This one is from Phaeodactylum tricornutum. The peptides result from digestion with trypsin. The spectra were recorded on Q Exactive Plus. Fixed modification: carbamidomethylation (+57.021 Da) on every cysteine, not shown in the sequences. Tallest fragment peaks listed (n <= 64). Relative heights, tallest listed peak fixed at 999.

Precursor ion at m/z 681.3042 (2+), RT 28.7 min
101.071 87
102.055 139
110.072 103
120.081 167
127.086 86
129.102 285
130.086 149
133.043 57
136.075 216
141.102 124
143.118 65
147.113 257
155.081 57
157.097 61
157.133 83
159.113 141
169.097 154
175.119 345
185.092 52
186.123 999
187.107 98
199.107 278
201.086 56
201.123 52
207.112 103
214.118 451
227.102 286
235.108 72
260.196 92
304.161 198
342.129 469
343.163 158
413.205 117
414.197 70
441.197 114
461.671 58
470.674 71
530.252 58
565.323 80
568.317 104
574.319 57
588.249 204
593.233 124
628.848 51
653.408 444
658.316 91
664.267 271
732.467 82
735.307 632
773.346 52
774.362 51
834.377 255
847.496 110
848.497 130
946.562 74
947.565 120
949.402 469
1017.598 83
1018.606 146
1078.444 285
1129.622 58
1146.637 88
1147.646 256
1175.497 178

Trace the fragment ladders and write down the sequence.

Precursor neutral mass is 1360.594 Da (m/z 681.3042, charge state 2+).

y ladder, read from the C-terminal end, beginning with water plus a proton (19.018):
y1 175.119: +156.101 = R
y2 304.161: +129.042 = E
y4 593.233: +289.072 = a gap that fits C(+57.02) + E (order open)
y5 664.267: +71.034 = A
y6 735.307: +71.040 = A
y7 834.377: +99.070 = V
y8 949.402: +115.025 = D
y9 1078.444: +129.042 = E
y10 1175.497: +97.053 = P
Difference between MH+ and the last y ion: 186.10 = a gap that fits S + V (order open)

b ions in order from the N-terminus, measured from a proton (1.007):
b2 187.107: +186.100 = a gap that fits S + V (order open)
b4 413.205: +226.098 = a gap that fits E + P (order open)

These singly charged ions give only part of the sequence: <186.100>PEDVAA<289.072>ER.

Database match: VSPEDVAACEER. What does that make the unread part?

- VS: calculated 186.100, observed 186.100
- C(+57.02)E: calculated 289.073, observed 289.072
The whole peptide comes to 1360.593 Da, against 1360.594 measured.

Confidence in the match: 99%
Ions assigned: 175.119: y1; 304.161: y2; 593.233: y4; 664.267: y5; 735.307: y6; 834.377: y7; 949.402: y8; 1078.444: y9; 1175.497: y10; 588.249: y10 2+; 187.107: b2; 413.205: b4; 169.097: b2-H2O; 159.113: a2; 342.129: int(PED); 441.197: int(PEDV); 102.055: Imm-E; 133.043: Imm-C(cam)